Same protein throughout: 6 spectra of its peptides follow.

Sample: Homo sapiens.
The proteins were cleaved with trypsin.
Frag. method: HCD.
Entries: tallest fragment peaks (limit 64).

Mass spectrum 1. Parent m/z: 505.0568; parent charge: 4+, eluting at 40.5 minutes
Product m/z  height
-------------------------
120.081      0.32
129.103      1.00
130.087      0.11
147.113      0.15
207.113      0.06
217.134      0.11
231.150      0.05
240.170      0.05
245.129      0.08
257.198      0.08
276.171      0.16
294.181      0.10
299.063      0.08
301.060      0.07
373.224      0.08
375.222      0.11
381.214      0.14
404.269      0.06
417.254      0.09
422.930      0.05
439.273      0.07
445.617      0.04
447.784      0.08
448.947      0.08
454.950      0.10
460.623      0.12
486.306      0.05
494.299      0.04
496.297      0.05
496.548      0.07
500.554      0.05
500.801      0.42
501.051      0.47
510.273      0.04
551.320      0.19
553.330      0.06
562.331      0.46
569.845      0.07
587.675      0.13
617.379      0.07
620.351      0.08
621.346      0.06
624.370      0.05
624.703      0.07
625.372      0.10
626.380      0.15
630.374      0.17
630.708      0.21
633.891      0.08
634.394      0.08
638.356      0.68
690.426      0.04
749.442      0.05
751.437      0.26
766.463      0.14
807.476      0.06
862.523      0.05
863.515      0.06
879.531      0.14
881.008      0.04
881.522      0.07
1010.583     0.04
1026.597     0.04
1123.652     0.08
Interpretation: KKFSFKKPFKLSGLSFK (99%)
Ion assignments:
- 120.08: immonium F
- 129.10: b_2^2
- 130.09: y_1-NH3
- 147.11: y_1
- 217.13: int(PF-CO)
- 240.17: b_2-NH3
- 245.13: int(PF)
- 257.20: b_2
- 276.17: y_2-H2O
- 294.18: y_2
- 373.22: int(KPF)
- 375.22: y_10^3
- 381.21: y_3
- 404.27: b_3
- 422.93: b_10^3
- 439.27: b_7-NH3^2
- 447.78: b_7^2
- 460.62: b_11^3
- 486.31: int(PFKL)
- 494.30: y_4
- 500.55: parent-H2O^4
- 500.80: parent-NH3^4
- 501.05: parent-NH3^4 iso1
- 510.27: int(KFSF)
- 551.32: y_5
- 553.33: y_10-H2O^2
- 562.33: y_10^2
- 569.85: b_9^2
- 587.68: y_15^3
- 617.38: y_11-H2O^2
- 620.35: b_5-H2O
- 621.35: b_5-NH3
- 624.37: b_16^3
- 624.70: b_16^3 iso1
- 625.37: b_10-NH3^2
- 626.38: y_11^2
- 630.37: y_16^3
- 630.71: y_16^3 iso1
- 633.89: b_10^2
- 634.39: b_10^2 iso1
- 690.43: b_11^2
- 749.44: b_6-NH3
- 751.44: y_7
- 766.46: b_6
- 807.48: y_14^2
- 862.52: b_15^2
- 879.53: y_8
- 881.01: y_15^2
- 1026.60: y_9
- 1123.65: y_10

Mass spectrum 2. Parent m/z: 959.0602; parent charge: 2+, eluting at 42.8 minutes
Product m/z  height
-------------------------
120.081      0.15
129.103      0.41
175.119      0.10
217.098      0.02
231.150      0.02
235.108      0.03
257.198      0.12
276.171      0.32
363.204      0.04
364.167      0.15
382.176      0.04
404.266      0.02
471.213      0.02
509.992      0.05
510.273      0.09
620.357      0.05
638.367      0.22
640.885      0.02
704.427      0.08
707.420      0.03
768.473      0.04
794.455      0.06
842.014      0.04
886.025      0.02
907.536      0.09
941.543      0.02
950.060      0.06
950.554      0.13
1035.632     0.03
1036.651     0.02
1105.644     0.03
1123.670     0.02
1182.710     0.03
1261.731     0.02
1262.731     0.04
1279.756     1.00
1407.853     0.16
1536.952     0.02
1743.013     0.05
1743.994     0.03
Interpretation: FSFKKPFKLSGLSFKR (99%)
Ion assignments:
- 120.08: immonium F
- 175.12: y_1
- 217.10: b_2-H2O
- 235.11: b_2
- 257.20: int(KK)
- 276.17: int(FK)
- 363.20: int(SFK)
- 364.17: b_3-H2O
- 382.18: b_3
- 404.27: int(FKK)
- 510.27: b_4
- 620.36: b_5-H2O
- 638.37: b_5
- 704.43: y_12^2
- 707.42: y_6
- 768.47: y_13^2
- 794.46: y_7
- 842.01: y_14^2
- 907.54: y_8
- 950.06: parent-H2O^2
- 950.55: parent-NH3^2
- 1035.63: y_9
- 1123.67: b_9
- 1182.71: y_10
- 1262.73: y_11-NH3
- 1279.76: y_11
- 1407.85: y_12
- 1743.01: b_15

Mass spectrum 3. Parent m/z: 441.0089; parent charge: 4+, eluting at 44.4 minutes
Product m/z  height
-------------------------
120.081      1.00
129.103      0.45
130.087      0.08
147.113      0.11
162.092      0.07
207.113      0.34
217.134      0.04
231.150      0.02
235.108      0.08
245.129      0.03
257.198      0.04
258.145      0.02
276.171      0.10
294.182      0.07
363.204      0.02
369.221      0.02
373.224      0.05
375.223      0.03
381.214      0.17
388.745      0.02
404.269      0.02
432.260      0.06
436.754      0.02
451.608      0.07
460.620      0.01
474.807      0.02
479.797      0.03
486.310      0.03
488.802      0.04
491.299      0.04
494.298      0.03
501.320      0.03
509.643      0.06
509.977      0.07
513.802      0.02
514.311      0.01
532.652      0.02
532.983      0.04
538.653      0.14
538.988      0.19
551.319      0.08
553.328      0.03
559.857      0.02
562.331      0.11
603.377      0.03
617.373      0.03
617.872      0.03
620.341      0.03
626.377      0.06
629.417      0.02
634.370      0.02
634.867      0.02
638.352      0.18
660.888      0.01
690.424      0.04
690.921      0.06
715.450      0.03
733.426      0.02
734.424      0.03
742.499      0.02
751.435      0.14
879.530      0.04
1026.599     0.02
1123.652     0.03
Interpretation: FSFKKPFKLSGLSFK (99%)
Ion assignments:
- 120.08: immonium F
- 129.10: y_1-H2O
- 130.09: y_1-NH3
- 147.11: y_1
- 207.11: a_2
- 217.13: int(PF-CO)
- 235.11: b_2
- 245.13: int(PF)
- 257.20: int(KK)
- 258.15: int(LSG)
- 276.17: y_2-H2O
- 294.18: y_2
- 363.20: y_3-H2O
- 373.22: int(KPF)
- 375.22: b_9^3
- 381.21: y_3
- 404.27: int(FKK)
- 436.75: parent-NH3^4
- 460.62: y_12^3
- 486.31: int(PFKL)
- 491.30: int(SFKK)
- 494.30: y_4
- 501.32: int(FKKP)
- 509.64: y_13^3
- 509.98: y_13^3 iso1
- 513.80: y_9^2
- 538.65: y_14^3
- 538.99: y_14^3 iso1
- 551.32: y_5
- 553.33: b_9-H2O^2
- 617.37: y_11-H2O^2
- 617.87: y_11-H2O^2 iso1
- 620.34: y_6-H2O
- 626.38: y_11^2
- 634.37: b_11^2
- 634.87: b_11^2 iso1
- 638.35: y_6
- 690.42: y_12^2
- 690.92: y_12^2 iso1
- 733.43: y_7-H2O
- 734.42: b_13^2
- 751.44: y_7
- 879.53: y_8
- 1026.60: y_9

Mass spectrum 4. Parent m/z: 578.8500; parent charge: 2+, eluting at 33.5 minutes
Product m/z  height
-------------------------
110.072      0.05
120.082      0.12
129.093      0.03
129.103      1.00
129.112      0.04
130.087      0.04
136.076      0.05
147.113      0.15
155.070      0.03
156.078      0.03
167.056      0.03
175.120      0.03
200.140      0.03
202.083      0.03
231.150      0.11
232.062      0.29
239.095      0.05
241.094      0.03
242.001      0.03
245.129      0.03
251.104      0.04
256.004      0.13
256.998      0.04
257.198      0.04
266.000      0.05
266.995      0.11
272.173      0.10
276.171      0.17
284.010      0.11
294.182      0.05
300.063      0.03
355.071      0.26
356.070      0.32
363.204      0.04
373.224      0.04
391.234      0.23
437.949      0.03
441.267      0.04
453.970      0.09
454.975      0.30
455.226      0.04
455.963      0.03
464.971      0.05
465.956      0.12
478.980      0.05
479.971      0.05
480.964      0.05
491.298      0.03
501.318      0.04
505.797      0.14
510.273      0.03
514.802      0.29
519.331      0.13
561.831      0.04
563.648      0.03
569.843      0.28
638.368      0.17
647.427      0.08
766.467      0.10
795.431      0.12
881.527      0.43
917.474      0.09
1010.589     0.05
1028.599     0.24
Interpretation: KFSFKKPFK (99%)
Ion assignments:
- 120.08: immonium F
- 129.10: y_1-H2O
- 130.09: y_1-NH3
- 147.11: y_1
- 276.17: b_2
- 294.18: y_2
- 363.20: b_3
- 373.22: y_3-H2O
- 391.23: y_3
- 441.27: y_7^2
- 491.30: int(SFKK)
- 501.32: y_4-H2O
- 505.80: b_8^2
- 510.27: b_4
- 514.80: y_8^2
- 519.33: y_4
- 569.84: parent-H2O^2
- 638.37: b_5
- 647.43: y_5
- 766.47: b_6
- 881.53: y_7
- 1010.59: b_8
- 1028.60: y_8

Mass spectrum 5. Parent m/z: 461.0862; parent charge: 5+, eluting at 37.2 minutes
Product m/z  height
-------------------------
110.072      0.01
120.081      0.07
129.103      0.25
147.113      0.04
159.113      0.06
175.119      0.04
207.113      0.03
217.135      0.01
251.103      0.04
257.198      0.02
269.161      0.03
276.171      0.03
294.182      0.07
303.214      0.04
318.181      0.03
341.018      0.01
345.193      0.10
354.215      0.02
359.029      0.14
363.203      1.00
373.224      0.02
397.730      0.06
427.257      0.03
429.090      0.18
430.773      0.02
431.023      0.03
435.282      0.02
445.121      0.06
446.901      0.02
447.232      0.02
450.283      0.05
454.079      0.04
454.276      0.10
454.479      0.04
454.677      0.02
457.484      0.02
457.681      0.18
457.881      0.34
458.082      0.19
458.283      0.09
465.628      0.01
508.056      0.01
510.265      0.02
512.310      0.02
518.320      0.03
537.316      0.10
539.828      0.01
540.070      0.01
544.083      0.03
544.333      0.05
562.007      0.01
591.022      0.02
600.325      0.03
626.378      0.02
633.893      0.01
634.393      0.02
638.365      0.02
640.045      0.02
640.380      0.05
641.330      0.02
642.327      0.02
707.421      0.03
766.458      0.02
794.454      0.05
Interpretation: KKKFSFKKPFKLSGLSFKR (99%)
Ion assignments:
- 120.08: immonium F
- 129.10: b_2^2
- 175.12: y_1
- 217.14: y_3-NH3^2
- 257.20: b_2
- 269.16: y_4^2
- 303.21: y_2
- 345.19: int(KFS-H2O)
- 354.22: y_6^2
- 363.20: int(KFS)
- 373.22: int(KPF)
- 397.73: y_7^2
- 427.26: y_11^3
- 450.28: y_3
- 454.28: y_8^2
- 457.48: parent-H2O^5
- 457.68: parent-NH3^5
- 457.88: parent-NH3^5 iso1
- 458.08: parent-NH3^5 iso2
- 458.28: parent-NH3^5 iso3
- 465.63: b_11^3
- 518.32: y_9^2
- 537.32: y_4
- 633.89: b_10^2
- 634.39: b_10^2 iso1
- 640.38: y_11^2
- 707.42: y_6
- 766.46: b_6
- 794.45: y_7

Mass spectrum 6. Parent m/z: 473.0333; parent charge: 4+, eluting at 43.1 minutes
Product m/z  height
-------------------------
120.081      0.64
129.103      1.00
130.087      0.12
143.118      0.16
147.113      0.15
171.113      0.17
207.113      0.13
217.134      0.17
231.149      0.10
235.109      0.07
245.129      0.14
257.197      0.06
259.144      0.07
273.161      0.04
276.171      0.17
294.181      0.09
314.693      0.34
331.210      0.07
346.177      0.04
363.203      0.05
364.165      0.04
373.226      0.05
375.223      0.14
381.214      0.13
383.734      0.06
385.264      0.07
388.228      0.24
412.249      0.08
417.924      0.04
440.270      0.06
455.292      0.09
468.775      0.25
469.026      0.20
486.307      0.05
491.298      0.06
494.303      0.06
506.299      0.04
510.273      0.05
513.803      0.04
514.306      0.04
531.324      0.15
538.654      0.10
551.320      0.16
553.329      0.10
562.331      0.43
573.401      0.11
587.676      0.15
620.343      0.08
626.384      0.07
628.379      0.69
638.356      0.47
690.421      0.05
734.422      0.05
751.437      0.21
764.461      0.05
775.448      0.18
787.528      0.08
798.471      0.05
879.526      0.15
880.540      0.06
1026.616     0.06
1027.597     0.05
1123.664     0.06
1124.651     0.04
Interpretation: KFSFKKPFKLSGLSFK (99%)
Ion assignments:
- 120.08: immonium F
- 129.10: y_1-H2O
- 130.09: y_1-NH3
- 143.12: int(GL-CO)
- 147.11: y_1
- 171.11: int(GL)
- 207.11: int(FS-CO)
- 217.13: int(PF-CO)
- 235.11: int(FS)
- 245.13: int(PF)
- 257.20: int(KK)
- 259.14: b_2-NH3
- 276.17: b_2
- 294.18: y_2
- 346.18: b_3-NH3
- 363.20: b_3
- 373.23: int(KPF)
- 375.22: y_10^3
- 381.21: y_3
- 383.73: b_6^2
- 417.92: b_10^3
- 440.27: y_8^2
- 468.78: parent-NH3^4
- 469.03: parent-NH3^4 iso1
- 486.31: int(PFKL)
- 491.30: int(SFKK)
- 494.30: y_4
- 510.27: b_4
- 513.80: y_9^2
- 514.31: y_9^2 iso1
- 538.65: y_14^3
- 551.32: y_5
- 553.33: y_10-H2O^2
- 562.33: y_10^2
- 587.68: y_15^3
- 626.38: b_10^2
- 690.42: y_12^2
- 751.44: y_7
- 798.47: b_14^2
- 879.53: y_8
- 1123.66: y_10

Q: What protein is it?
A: MARCKS-related protein (MARCKSL1, P49006).

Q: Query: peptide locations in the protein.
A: KKKFSFKKPFKLSGLSFKR (89-107), KKFSFKKPFKLSGLSFK (90-106), KFSFKKPFK (91-99), KFSFKKPFKLSGLSFK (91-106), FSFKKPFKLSGLSFK (92-106), FSFKKPFKLSGLSFKR (92-107).

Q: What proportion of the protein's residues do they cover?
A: 19 out of 195 residues (10%).